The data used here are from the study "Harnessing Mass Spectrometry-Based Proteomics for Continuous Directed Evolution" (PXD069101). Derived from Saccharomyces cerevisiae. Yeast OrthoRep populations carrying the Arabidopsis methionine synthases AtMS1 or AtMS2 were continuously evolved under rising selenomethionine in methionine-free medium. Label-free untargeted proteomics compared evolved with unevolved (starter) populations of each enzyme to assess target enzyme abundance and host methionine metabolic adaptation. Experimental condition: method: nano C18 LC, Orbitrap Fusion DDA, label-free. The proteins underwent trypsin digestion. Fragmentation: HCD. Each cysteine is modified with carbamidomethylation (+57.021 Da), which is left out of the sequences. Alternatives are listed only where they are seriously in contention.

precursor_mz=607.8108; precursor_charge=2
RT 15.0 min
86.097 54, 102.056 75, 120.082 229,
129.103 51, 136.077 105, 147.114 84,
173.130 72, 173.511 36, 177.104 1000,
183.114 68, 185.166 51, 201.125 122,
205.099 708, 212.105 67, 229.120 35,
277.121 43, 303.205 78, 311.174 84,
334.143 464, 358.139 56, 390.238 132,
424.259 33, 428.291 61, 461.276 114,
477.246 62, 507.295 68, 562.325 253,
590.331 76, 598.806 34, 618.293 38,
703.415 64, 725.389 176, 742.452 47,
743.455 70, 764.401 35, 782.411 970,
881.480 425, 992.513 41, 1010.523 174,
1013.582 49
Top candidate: GFEVGYTASGVK
Probability: 99%
Runners-up: none
Molecular formula: C55H83N13O18 | Calculated monoisotopic mass: 1213.5979 Da | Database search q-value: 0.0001 | From protein: Arginine biosynthesis bifunctional protein ArgJ, mitochondrial (ARG7, Q04728) | Position in protein: 31-42 | Organism: Saccharomyces cerevisiae | Measured neutral mass: 1213.607 Da | Order not shown by the fragments: G1-F2, G10-V11
Interpreted peaks:
- 102.056: Imm-E
- 120.082: Imm-F
- 129.103: y(1)-H2O
- 136.077: Imm-Y
- 147.114: y(1)
- 177.104: a(2)
- 201.125: int EV-CO
- 205.099: b(2)
- 229.120: int EV
- 277.121: int FE
- 303.205: y(3)
- 334.143: b(3)
- 390.238: y(4)
- 461.276: y(5)
- 562.325: y(6)
- 598.806: parent-H2O²⁺
- 725.389: y(7)
- 764.401: y(8)-H2O
- 782.411: y(8)
- 881.480: y(9)
- 992.513: y(10)-H2O
- 1010.523: y(10)